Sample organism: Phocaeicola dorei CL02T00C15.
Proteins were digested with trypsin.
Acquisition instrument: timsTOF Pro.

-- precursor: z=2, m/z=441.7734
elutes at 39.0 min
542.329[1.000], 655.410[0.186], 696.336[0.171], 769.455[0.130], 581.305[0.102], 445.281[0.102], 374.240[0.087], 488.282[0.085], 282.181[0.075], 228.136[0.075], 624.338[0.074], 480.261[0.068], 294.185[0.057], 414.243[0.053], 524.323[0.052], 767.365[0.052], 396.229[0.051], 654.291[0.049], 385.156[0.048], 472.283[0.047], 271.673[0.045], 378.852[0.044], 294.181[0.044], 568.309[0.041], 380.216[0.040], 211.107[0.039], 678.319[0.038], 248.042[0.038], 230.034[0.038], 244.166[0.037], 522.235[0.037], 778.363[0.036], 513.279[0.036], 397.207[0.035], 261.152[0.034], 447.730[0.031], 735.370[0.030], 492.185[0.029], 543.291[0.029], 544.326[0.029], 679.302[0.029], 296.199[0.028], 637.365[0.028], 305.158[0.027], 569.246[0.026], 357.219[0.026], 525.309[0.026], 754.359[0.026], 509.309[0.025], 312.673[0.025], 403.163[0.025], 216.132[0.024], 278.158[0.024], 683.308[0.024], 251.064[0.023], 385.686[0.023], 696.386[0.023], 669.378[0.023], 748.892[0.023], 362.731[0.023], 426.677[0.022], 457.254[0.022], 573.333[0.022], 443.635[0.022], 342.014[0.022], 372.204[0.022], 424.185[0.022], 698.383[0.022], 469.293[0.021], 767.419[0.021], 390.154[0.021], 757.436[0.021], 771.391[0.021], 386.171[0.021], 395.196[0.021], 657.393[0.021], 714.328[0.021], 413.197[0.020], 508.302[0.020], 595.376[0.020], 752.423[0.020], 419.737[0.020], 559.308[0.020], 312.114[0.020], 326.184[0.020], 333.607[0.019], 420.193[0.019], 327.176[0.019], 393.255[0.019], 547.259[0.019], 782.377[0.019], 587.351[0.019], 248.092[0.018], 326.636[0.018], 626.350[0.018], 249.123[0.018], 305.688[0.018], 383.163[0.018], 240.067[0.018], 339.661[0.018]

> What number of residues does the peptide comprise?
8 residues.

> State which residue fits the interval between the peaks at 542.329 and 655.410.
For a gap of 113.081, the match is leucine or isoleucine (L/I), with residue mass 113.084.

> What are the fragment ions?
| m/z | ion |
|---|---|
| 211.11 | b2-NH3 |
| 228.14 | b2 |
| 261.15 | y2 |
| 271.67 | y5(2+) |
| 282.18 | int(IPA) |
| 357.22 | y3-NH3 |
| 374.24 | y3 |
| 445.28 | y4 |
| 509.31 | b5 |
| 525.31 | y5-NH3 |
| 542.33 | y5 |
| 655.41 | y6 |
| 752.42 | y7-NH3 |
| 769.46 | y7 |

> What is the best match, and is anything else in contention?
#1 LNIPALNK 0.99

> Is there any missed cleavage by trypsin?
None present.

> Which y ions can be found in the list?
y2, y3, y4, y5, y6 and y7.

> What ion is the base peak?
The ion y5 accounts for m/z 542.329: the last 5 residues (PALNK), charge 1+.